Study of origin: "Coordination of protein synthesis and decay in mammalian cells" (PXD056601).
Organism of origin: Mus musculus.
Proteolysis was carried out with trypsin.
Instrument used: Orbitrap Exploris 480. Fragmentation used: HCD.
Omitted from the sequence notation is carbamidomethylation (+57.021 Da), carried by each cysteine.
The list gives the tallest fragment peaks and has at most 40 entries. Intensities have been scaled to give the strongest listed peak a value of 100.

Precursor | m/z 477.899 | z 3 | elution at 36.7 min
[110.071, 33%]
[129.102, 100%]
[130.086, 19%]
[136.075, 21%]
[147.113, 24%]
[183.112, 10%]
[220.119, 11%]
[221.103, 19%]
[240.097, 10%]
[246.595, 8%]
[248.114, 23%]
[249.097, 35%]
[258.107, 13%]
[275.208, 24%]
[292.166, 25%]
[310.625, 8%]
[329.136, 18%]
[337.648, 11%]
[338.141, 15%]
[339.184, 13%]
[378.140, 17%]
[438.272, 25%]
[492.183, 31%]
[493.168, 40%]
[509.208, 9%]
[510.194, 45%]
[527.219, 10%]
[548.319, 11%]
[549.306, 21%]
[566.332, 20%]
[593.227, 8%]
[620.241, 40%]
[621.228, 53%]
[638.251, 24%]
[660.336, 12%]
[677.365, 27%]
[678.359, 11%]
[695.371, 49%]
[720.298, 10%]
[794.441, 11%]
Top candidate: QHEDQVEQYKK, firm, 99%
Calculated mass: 1430.6790 Da; Backbone bonds with an ion: 7 of 10; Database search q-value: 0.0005; Source protein: Prelamin-A/C (Lmna, P48678); Position in protein: 251-261; Protein's organism: Mus musculus; Neutral mass: 1430.675 Da; Order taken from the database: Q1-D4
Identified fragments: 110.07 [H immonium] | 129.10 [y1-H2O] | 130.09 [y1-NH3] | 136.08 [Y immonium] | 147.11 [y1] | 240.10 [int EQ-H2O] | 246.60 [b4-H2O++] | 248.11 [b2-H2O] | 249.10 [b2-NH3] | 258.11 [int EQ] | 275.21 [y2] | 292.17 [int YK] | 310.63 [b5-H2O++] | 339.18 [y5-H2O++] | 378.14 [b3-NH3] | 438.27 [y3] | 492.18 [b4-H2O] | 493.17 [b4-NH3] | 510.19 [b4] | 548.32 [y4-H2O] | 549.31 [y4-NH3] | 566.33 [y4] | 620.24 [b5-H2O] | 621.23 [b5-NH3] | 638.25 [b5] | 677.37 [y5-H2O] | 695.37 [y5] | 720.30 [b6-NH3] | 794.44 [y6]